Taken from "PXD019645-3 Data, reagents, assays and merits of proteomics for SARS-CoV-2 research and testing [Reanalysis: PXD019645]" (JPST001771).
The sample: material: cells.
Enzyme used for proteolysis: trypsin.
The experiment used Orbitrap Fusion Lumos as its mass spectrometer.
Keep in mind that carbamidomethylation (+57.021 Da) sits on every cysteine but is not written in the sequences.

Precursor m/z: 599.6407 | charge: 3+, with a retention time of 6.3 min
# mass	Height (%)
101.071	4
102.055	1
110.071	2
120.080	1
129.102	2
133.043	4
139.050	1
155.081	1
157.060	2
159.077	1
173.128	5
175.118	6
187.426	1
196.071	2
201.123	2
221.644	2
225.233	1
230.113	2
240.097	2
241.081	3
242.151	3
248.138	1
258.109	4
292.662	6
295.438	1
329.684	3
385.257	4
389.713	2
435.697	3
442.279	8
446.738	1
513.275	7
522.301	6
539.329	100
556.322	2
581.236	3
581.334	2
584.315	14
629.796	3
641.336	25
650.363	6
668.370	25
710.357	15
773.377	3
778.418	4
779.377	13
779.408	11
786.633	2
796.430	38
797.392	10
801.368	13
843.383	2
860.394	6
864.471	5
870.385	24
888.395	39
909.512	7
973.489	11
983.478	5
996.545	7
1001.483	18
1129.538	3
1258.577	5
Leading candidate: RPTSAAGCSLQEPGPLR
ID confidence: firm
Modified residues: only the fixed ones; Calculated mass: 1795.8999 Da; Explained intensity: 84%
Annotated peaks:
Imm-Q 101.07
Imm-E 102.06
Imm-C(cam) 133.04
internal PG 155.08
internal SA 159.08
internal SL-CO 173.13
y1 175.12
internal SL 201.12
y4++ 221.64
internal SAA 230.11
internal QE-H2O 240.10
internal LQ 242.15
b5-H2O++ 248.14
internal QE 258.11
b6++ 292.66
y3 385.26
y7-H2O++ 389.71
b9-H2O++ 435.70
y4 442.28
b5 513.28
y5-NH3 522.30
y5 539.33
a6 556.32
b6 584.32
b12++ 629.80
b7 641.34
y6-H2O 650.36
y6 668.37
y7-H2O 778.42
y7-NH3 779.41
y7 796.43
b8 801.37
b9-H2O 870.39
b9 888.40
y8 909.51
a10 973.49
b10-H2O 983.48
y9 996.55
b10 1001.48
b11 1129.54
b12 1258.58